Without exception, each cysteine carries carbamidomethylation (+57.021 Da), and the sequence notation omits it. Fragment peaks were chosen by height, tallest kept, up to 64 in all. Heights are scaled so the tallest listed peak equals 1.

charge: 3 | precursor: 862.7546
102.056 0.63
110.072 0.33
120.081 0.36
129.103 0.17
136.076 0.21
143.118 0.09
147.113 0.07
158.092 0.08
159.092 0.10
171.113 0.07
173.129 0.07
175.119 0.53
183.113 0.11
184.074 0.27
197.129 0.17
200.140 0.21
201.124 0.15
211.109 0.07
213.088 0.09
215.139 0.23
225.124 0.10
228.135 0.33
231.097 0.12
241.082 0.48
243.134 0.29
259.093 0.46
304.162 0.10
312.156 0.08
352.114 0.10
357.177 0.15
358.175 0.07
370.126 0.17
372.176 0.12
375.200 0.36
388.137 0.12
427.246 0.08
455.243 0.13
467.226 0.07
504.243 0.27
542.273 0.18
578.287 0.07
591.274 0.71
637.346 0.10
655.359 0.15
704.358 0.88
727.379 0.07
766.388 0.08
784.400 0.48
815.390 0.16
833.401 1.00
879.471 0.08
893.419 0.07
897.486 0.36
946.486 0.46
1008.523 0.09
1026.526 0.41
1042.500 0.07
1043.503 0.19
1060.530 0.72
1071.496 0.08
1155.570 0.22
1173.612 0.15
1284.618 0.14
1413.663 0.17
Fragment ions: 102.06 imm(E), 110.07 imm(H), 120.08 imm(F), 143.12 a_2, 158.09 y_1-NH3, 171.11 b_2, 173.13 internal SL-CO, 175.12 y_1, 183.11 internal SL-H2O, 200.14 internal IN-CO, 201.12 internal SL, 215.14 internal LE-CO, 225.12 internal LE-H2O, 228.14 internal IN, 231.10 internal EE-CO, 241.08 internal EE-H2O, 243.13 internal LE, 259.09 internal EE, 304.16 y_2, 357.18 internal EIN, 358.18 y_3-NH3, 370.13 internal EEE-H2O, 372.18 internal ELE, 375.20 y_3, 388.14 internal EEE, 427.25 a_4, 455.24 b_4, 467.23 internal HSLE, 504.24 y_4, 542.27 b_5, 578.29 b_10++, 591.27 y_5, 637.35 b_6-H2O, 655.36 b_6, 704.36 y_6, 766.39 b_7-H2O, 784.40 b_7, 815.39 y_7-H2O, 833.40 y_7, 879.47 b_8-H2O, 893.42 y_15-NH3++, 897.49 b_8, 946.49 y_8, 1008.52 b_9-H2O, 1026.53 b_9, 1043.50 y_9-NH3, 1060.53 y_9, 1155.57 b_10, 1173.61 y_10, 1284.62 b_11, 1413.66 b_12
Call: GLFHSLELEEEEINLELSEAER (very high, 99%)
Monoisotopic mass: 2585.2497 Da
Precursor mass error: -3.0 ppm
Cleavages seen: 19 of 21
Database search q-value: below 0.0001
Protein: Karyopherin Kap123 (NCU05650, Q7S610)
Residues: 611-632
Species: Neurospora crassa
Order not fixed by the main ion series: G1-L2, F3-H4

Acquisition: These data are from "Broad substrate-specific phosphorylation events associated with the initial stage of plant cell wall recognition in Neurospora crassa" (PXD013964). Origin (species): Neurospora crassa. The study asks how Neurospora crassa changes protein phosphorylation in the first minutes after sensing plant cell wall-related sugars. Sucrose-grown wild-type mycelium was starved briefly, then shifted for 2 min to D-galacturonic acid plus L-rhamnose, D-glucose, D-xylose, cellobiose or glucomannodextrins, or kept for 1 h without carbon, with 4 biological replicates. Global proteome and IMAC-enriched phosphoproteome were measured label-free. Protease: trypsin. What were the spectra measured on? Q Exactive.